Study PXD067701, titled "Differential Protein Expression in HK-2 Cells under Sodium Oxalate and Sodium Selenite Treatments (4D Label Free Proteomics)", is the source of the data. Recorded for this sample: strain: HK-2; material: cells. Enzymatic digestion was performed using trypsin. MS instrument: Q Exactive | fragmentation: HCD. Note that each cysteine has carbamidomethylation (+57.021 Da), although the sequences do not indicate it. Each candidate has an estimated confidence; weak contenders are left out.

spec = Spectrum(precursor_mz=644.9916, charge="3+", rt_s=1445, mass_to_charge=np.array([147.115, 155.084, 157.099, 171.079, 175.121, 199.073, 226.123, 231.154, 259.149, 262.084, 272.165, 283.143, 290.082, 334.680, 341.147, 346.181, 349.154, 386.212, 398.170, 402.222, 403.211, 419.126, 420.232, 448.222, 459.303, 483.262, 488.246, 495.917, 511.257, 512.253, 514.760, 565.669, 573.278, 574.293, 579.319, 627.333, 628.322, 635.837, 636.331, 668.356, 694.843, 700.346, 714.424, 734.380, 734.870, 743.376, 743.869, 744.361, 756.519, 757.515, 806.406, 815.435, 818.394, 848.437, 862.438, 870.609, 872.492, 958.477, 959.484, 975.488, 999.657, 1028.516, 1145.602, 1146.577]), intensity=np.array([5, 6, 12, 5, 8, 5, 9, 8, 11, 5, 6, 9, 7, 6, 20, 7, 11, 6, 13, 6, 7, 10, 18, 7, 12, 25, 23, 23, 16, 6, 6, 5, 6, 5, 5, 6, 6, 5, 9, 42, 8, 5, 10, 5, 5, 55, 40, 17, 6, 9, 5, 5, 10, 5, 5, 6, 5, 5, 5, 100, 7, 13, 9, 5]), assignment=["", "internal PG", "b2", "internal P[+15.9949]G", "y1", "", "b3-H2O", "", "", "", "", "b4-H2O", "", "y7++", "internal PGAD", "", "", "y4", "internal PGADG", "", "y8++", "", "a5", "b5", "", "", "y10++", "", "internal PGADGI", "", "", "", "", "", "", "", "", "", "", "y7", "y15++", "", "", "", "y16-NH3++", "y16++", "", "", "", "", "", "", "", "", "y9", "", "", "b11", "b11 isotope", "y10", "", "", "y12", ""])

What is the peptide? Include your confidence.
GVSGFPGADGIP[+15.9949]GHPGQGGPR
Assignment confidence: fairly high, 90%
Close rivals: n/a

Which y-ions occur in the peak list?
y1, y4, y7, y8, y9, y10, y12, y15 and y16.

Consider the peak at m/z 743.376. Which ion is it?
m/z 743.376 corresponds to y16++, i.e. the last 16 residues (PGADGIPGHPGQGGPR), charge 2+.